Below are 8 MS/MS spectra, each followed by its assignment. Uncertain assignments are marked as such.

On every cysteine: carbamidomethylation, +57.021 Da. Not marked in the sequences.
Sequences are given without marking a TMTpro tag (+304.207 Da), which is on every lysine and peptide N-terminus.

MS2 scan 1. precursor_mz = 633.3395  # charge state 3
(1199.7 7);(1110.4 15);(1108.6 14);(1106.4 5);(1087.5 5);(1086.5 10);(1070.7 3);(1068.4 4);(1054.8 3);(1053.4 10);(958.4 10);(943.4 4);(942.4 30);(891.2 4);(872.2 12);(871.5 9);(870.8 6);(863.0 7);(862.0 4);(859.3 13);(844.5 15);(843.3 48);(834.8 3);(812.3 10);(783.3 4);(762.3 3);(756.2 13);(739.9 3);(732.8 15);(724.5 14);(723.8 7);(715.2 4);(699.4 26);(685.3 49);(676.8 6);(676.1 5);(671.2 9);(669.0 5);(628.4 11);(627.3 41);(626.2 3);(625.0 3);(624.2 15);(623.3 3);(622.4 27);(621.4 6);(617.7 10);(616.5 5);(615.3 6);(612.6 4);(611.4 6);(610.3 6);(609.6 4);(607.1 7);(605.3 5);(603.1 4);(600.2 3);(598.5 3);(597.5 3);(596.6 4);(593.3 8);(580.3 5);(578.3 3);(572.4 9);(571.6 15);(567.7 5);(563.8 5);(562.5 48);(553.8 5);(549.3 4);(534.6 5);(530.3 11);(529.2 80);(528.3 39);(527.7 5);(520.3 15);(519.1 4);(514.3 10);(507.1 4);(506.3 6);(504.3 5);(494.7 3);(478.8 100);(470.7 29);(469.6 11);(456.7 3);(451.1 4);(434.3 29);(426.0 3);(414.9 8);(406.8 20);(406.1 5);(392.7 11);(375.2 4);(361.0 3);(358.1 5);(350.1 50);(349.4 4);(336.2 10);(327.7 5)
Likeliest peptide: not identified

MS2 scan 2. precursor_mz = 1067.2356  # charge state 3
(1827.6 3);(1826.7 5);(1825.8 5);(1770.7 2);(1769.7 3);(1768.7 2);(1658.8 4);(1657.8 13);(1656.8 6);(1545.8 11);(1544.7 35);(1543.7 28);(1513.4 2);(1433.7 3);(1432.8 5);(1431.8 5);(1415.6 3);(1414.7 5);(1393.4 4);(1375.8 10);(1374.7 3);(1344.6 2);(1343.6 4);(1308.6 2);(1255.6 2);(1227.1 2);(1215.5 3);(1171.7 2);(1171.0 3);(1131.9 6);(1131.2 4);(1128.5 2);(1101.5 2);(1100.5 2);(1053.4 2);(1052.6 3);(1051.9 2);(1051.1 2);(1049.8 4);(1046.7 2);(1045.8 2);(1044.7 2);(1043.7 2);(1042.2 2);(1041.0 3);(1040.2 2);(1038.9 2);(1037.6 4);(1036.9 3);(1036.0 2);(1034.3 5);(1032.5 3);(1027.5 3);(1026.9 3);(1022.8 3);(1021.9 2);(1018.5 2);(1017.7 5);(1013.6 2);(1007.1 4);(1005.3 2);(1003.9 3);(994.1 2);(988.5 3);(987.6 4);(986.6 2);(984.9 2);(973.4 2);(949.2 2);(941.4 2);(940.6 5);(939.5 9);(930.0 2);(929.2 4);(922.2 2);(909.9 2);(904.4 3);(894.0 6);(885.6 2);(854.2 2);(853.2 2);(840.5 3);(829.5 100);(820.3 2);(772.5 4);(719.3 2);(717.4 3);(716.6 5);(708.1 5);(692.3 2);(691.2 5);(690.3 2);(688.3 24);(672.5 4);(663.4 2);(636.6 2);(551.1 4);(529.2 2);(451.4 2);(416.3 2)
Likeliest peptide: EQEPAQLN[Deamidated]GAAEPGAGPPQLPEALLLQR
Match confidence: 65%
Next best: EQ[Deamidated]EPAQLNGAAEPGAGPPQLPEALLLQR 10%; EQEPAQ[Deamidated]LNGAAEPGAGPPQLPEALLLQR 5%
Localization is not certain.
Annotation, assuming the first: 529.2 y4 | 688.3 y12 2+ | 691.2 b3 | 692.3 b3 isotope | 829.5 y16 2+ | 904.4 b16-H2O 2+ | 939.5 y8 | 940.6 y8 isotope | 987.6 b6 | 988.5 b6 isotope | 1052.6 y9 | 1053.4 y9 isotope | 1100.5 b7 | 1101.5 b7 isotope | 1131.2 b20 2+ | 1215.5 b8 | 1343.6 b10 | 1344.6 b10 isotope | 1414.7 b11 | 1415.6 b11 isotope | 1431.8 y13 | 1432.8 y13 isotope | 1543.7 b12 | 1656.8 y16 | 1825.8 b16 | 1826.7 b16 isotope

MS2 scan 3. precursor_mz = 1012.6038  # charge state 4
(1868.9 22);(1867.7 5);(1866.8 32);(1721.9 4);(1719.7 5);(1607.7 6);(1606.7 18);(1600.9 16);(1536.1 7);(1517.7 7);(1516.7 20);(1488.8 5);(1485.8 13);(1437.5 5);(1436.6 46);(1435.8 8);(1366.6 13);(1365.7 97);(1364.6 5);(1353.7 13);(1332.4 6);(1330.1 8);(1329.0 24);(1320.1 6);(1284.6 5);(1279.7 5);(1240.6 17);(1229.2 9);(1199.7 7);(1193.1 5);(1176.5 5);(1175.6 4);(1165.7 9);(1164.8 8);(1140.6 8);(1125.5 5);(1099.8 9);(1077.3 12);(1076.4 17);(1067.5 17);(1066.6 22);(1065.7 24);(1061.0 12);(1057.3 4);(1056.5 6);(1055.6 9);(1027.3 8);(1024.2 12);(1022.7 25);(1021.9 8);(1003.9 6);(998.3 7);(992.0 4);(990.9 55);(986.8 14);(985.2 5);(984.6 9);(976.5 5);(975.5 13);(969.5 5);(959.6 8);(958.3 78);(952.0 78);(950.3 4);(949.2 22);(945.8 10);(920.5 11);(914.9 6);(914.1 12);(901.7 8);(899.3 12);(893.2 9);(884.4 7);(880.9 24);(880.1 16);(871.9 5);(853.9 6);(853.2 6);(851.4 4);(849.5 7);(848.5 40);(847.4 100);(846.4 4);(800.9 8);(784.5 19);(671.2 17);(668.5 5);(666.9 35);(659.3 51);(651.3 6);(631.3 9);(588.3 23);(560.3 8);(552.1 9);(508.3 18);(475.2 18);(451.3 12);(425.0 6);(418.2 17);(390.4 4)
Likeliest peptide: AKQPDLAPGLTTIGASPTQ[Deamidated]TVTLVTQPVVTK via the M+1 peak
Match confidence: 55%
Next best: AKQPDLAPGLTTIGASPTQTVTLVTQPVVTK via the M+2 peak 30%
The extra dalton could be deamidation or an isotope peak.
Protein's organism: Homo sapiens
Annotation, assuming the first: 451.3 y1 | 552.1 y2 | 588.3 y8 2+ | 631.3 b6 2+ | 651.3 y3 | 666.9 b7 2+ | 847.4 y5 | 848.5 y5 isotope | 958.3 b13 2+ | 975.5 y6 | 976.5 y6 isotope | 986.8 b14 2+ | 1065.7 b16 2+ | 1076.4 y7 | 1077.3 y7 isotope | 1175.6 y8 | 1229.2 b19 2+ | 1279.7 b20 2+ | 1436.6 b23 2+ | 1485.8 b24 2+ | 1488.8 y11 | 1600.9 b26 2+

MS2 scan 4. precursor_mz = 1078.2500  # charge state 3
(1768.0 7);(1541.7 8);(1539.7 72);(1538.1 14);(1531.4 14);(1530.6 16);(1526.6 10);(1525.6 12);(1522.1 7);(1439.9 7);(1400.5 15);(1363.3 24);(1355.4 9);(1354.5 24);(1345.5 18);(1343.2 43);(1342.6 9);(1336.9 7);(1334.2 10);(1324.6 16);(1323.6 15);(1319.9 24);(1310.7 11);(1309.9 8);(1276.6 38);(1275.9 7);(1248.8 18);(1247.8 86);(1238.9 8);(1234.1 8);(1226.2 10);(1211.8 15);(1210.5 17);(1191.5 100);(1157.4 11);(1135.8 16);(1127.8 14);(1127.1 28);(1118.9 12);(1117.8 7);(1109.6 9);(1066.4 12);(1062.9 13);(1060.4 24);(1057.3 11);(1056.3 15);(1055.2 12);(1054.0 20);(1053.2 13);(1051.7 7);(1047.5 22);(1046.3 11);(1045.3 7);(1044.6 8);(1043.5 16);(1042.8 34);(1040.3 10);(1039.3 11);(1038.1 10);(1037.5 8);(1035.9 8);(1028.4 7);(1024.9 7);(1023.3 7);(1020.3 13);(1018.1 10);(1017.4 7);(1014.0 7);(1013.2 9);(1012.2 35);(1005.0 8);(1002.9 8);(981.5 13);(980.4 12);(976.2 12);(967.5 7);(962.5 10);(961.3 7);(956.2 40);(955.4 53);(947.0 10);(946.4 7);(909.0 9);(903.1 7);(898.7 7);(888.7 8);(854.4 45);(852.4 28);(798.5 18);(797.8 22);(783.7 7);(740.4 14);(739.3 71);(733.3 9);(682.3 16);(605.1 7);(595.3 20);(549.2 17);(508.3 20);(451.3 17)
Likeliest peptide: EN[Deamidated]KNLQEEISDLTEQLGSSGK
Match confidence: 85%
Next best: ENKN[Deamidated]LQEEISDLTEQLGSSGK 10%
Localization is not certain.
Mods: deamidation on N2; Elemental formula: C119[13C]21H233N29[15N]6O50; Protein's organism: Homo sapiens; Residues whose order the peaks leave open: N4-L5, S10-D11
Annotation, assuming the first: 451.3 y1 | 508.3 y2 | 549.2 b2 | 595.3 y3 | 605.1 b5 2+ | 682.3 y4 | 733.3 b7 2+ | 739.3 y5 | 740.4 y5 isotope | 797.8 b8 2+ | 852.4 y6 | 854.4 b9 2+ | 946.4 b11-H2O 2+ | 955.4 b11 2+ | 962.5 y7-H2O | 980.4 y7 | 981.5 b3 | 1012.2 b12 2+ | 1062.9 b13 2+ | 1109.6 y8 | 1127.1 b14 2+ or y18 2+ | 1191.5 b15 2+ | 1210.5 y9 | 1247.8 b16 2+ | 1276.6 b17 2+ | 1310.7 b18-H2O 2+ | 1319.9 b18 2+ | 1323.6 y10 | 1336.9 b6 | 1343.2 y19 2+ | 1363.3 b19 2+ | 1400.5 y20 2+ | 1525.6 y12 | 1526.6 y12 isotope | 1768.0 y14

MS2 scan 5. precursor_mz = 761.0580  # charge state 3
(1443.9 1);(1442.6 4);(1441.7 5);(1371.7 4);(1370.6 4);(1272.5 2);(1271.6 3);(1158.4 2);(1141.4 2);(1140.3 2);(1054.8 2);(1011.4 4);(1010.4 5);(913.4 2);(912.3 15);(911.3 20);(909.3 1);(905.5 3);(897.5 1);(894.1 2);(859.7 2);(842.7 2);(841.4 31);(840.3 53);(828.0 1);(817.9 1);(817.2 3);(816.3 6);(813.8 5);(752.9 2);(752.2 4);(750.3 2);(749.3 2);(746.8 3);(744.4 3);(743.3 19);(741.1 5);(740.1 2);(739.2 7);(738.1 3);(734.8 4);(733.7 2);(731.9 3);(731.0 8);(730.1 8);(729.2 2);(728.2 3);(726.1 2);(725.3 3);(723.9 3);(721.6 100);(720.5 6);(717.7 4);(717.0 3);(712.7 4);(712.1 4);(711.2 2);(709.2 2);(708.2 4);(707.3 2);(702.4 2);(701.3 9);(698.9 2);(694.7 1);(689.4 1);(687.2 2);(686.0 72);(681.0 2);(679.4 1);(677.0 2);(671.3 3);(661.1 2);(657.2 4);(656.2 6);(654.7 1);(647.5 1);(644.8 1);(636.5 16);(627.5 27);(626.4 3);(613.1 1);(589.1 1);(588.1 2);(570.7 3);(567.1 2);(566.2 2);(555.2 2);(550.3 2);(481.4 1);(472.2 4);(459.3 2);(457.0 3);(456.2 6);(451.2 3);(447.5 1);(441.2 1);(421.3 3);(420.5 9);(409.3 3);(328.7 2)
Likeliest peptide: DPALDTN[Ammonia-loss]GSLVAPSPSPEAR
Match confidence: 70%
Annotation: 328.7 y6 2+ | 420.5 y8 2+ | 456.2 y9 2+ | 472.2 y4 | 627.5 b10-H2O 2+ | 636.5 b10 2+ | 656.2 y6 | 657.2 y6 isotope | 686.0 b11 2+ | 701.3 b4 | 702.4 b4 isotope | 721.6 b12 2+ | 743.3 y7 | 744.4 y7 isotope | 816.3 b5 | 817.2 b5 isotope | 840.3 y8 | 841.4 y8 isotope | 905.5 b16 2+ | 911.3 y9 | 1010.4 y10 | 1271.6 b10 | 1272.5 b10 isotope | 1370.6 b11 | 1371.7 b11 isotope | 1441.7 b12 | 1442.6 b12 isotope

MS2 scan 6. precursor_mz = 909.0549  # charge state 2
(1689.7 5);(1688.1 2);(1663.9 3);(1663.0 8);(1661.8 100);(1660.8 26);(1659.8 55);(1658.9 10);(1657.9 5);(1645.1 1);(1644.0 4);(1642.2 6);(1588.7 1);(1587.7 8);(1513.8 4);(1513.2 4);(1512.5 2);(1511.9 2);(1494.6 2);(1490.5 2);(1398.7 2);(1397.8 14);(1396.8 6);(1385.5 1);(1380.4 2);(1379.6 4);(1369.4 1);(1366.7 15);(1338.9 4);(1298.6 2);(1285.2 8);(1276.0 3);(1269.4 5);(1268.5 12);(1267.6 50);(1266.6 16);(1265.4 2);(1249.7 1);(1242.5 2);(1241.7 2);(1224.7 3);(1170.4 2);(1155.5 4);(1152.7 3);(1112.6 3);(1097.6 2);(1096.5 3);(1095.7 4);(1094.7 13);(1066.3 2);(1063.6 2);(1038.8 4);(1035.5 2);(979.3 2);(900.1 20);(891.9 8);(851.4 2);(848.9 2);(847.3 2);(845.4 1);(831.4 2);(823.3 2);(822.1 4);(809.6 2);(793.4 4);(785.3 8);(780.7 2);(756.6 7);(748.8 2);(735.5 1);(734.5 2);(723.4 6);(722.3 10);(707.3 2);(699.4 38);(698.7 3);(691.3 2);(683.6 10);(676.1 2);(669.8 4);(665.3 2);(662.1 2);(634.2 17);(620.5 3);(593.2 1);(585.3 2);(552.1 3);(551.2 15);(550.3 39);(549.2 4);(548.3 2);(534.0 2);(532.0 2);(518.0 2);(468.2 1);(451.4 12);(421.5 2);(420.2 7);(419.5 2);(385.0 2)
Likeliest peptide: DELKGDVK via the M+1 peak
Match confidence: 99%
Mods: only the fixed ones; Elemental formula: C62[13C]21H141N13[15N]6O24; Protein's organism: Homo sapiens; Residues whose order the peaks leave open: L3-K4, G5-D6
Annotation: 420.2 b1 | 451.4 y1 | 549.2 b2 | 550.3 y2 | 551.2 y2 isotope | 683.6 b7 2+ | 699.4 y7 2+ | 722.3 y4 | 1094.7 b4 | 1095.7 b4 isotope | 1266.6 b6 | 1267.6 y6 | 1268.5 y6 isotope | 1396.8 y7

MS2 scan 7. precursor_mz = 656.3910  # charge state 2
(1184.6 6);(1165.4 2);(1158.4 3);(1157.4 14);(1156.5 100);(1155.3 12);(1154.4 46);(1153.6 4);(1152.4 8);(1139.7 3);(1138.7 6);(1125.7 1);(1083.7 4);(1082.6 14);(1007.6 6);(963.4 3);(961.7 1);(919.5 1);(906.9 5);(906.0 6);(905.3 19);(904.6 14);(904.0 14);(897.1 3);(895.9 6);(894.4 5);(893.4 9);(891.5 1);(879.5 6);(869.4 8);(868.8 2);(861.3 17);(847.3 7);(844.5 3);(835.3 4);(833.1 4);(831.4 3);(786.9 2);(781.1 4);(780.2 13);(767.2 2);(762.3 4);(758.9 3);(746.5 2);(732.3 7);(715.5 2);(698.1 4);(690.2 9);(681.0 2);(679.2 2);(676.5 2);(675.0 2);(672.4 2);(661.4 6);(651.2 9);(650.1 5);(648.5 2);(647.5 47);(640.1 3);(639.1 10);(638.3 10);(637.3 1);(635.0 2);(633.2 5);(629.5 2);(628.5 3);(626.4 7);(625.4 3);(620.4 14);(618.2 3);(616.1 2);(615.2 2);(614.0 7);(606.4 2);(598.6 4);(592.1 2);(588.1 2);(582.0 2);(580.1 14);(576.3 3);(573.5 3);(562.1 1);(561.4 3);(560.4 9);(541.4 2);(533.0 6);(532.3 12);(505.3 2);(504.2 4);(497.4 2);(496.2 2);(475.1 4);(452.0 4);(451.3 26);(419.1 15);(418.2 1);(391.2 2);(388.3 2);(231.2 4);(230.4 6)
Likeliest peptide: LGGQ[Deamidated]AEK
Match confidence: 98%
Mods: deamidation on Q4; Elemental formula: C45[13C]14H100N10[15N]4O18; Protein's organism: Homo sapiens; Residues whose order the peaks leave open: L1-G2
Annotation: 419.1 y5 2+ | 451.3 y1 | 475.1 b2 | 504.2 a3 | 532.3 b3 | 580.1 y2 | 647.5 precursor-H2O 2+ | 651.2 y3 | 661.4 b4 | 732.3 b5 | 762.3 y4-H2O | 780.2 y4 | 781.1 y4 isotope | 861.3 b6

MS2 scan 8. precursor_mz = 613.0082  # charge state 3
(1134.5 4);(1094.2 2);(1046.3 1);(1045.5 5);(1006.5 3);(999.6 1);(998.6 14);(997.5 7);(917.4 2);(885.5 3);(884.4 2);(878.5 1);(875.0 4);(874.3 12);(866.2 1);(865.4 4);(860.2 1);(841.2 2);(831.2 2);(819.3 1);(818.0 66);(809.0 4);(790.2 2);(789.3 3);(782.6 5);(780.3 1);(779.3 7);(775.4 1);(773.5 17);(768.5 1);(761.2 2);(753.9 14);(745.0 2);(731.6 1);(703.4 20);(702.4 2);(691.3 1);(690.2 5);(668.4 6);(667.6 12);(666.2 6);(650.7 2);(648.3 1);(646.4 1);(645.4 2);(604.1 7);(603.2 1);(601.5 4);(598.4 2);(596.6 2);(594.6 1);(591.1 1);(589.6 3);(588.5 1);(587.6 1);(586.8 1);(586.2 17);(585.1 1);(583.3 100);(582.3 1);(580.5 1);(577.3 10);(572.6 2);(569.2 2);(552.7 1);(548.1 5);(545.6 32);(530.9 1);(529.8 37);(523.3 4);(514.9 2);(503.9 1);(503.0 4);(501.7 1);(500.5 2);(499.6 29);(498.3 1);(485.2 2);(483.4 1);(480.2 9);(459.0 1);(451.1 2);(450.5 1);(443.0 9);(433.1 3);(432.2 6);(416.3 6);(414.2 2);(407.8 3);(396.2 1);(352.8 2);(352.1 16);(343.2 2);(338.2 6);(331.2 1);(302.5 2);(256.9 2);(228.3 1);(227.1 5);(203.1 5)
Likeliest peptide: GQNVQQVIYATGALA
Match confidence: 90%
Mods: only the fixed ones; Elemental formula: C75[13C]7H134N20[15N]2O25; Protein's organism: Homo sapiens; Residues whose order the peaks leave open: G1-N3, G12-A13
Annotation: 203.1 y2 | 352.1 b4 2+ | 414.2 y5-H2O | 432.2 y5 | 480.2 b6 2+ | 529.8 b7 2+ | 577.3 b8-H2O 2+ | 586.2 b3-H2O or b8 2+ | 604.1 b3 | 666.2 y7 | 667.6 b9 2+ | 703.4 b10 2+ or b4 | 753.9 b11 2+ | 773.5 b12-H2O 2+ | 779.3 y8 | 780.3 y8 isotope | 818.0 b13 2+ | 874.3 b14 2+ | 1006.5 y10 | 1134.5 y11

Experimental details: The biological material was derived from Homo sapiens. The study asks how extracellular matrix remodelling in heart failure changes the RNA-binding protein hnRNPC, its localisation to the sarcomeric Z-disk, and alternative splicing. The proteomics part uses hnRNPC immunoprecipitation and TMT-labelled quantitative proteomics. Proteolytic enzyme: trypsin. Acquisition details: instrument Orbitrap Fusion Lumos, fragmentation CID. Expect fragment mass errors of up to 0.5 m/z.